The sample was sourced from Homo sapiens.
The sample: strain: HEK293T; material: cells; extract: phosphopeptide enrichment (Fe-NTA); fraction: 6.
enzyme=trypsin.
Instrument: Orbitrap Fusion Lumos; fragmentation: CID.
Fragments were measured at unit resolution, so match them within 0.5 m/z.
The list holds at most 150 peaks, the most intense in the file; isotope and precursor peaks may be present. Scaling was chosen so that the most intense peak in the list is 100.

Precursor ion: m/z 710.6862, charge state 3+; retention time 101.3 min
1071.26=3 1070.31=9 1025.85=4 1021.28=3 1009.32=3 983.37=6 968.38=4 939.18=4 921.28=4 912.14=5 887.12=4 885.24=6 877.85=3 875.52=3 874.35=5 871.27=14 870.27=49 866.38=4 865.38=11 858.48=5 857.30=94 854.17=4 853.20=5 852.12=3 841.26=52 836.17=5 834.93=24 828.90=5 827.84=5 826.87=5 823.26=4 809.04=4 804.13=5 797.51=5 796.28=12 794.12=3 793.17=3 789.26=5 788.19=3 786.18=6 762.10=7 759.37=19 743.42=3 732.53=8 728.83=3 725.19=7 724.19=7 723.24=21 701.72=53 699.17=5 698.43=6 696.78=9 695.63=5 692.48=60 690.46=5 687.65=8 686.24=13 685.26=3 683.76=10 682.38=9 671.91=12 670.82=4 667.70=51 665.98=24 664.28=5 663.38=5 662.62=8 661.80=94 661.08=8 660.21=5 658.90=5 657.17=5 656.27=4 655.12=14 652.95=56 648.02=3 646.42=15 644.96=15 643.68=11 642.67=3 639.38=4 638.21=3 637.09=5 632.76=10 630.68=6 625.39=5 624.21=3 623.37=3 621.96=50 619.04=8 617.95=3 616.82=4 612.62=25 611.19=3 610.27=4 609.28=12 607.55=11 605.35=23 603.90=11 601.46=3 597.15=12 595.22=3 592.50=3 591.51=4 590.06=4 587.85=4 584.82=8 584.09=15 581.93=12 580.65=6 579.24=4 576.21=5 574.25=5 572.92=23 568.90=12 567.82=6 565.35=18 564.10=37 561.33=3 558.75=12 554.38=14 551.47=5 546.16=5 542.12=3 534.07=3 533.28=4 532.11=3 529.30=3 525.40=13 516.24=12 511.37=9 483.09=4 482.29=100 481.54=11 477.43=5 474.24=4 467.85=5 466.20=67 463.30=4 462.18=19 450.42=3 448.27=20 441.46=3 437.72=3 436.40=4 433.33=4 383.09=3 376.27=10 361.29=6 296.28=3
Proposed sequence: [+229.1629]-GPGLLES[+79.9663]PSIFNFTADR
Conf.: 90%
Could also be: -
Calculated monoisotopic mass: 2129.0397 Da; Precursor error: -1.4 ppm; Bond coverage: 10 of 16; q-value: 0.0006; Protein: La-related protein 4B (LARP4B, Q92615); Measured neutral mass: 2129.037 Da
Assignments: 462.18: y4 | 463.30: y4 iso1 | 525.40: b9-H3PO4^2+ | 554.38: b4 | 565.35: b9-H2O^2+ | 581.93: b10-H3PO4^2+ | 584.09: y10^2+ | 609.28: y5 | 610.27: y5 iso1 | 619.04: y11-H3PO4^2+ | 621.96: b10-H2O^2+ | 667.70: y11^2+ | 723.24: y6 | 724.19: y6 iso1 | 732.53: y12^2+ | 796.28: b6 or y14-H3PO4^2+ | 834.93: b13^2+ | 870.27: y7 | 871.27: y7 iso1 | 983.37: y8 | 1070.31: y9 | 1071.26: y9 iso1